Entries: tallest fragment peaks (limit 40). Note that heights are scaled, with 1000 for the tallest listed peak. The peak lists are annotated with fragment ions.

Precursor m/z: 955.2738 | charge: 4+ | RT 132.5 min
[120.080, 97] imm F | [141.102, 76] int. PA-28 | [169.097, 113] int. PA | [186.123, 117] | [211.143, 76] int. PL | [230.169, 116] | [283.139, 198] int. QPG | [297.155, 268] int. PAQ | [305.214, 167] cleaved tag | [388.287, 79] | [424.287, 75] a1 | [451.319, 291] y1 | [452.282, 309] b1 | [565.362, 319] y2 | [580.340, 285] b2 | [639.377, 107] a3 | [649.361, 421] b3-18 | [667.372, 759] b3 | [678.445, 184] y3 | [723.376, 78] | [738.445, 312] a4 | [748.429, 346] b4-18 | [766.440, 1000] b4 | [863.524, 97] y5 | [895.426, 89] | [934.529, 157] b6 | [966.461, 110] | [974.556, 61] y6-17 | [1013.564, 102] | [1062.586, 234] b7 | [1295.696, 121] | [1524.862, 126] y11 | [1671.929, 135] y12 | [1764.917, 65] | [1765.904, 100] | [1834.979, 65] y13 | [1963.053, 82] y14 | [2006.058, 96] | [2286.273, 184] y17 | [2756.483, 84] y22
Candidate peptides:
* [+304.2071]-FQSVPAQPGQTSPLLQYFGILLDQGQLNK[+304.2071] with a sodium ion in place of a proton (+21.982 Da); the site is not settled (confidence 0.90)

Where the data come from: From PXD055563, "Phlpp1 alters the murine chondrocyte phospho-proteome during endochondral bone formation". The sample analysed here came from Mus musculus. Sample details: material: chondrocytes; extract: total protein (unenriched); fraction: 12. The protease here was trypsin. Acquisition was done on Orbitrap Fusion Lumos.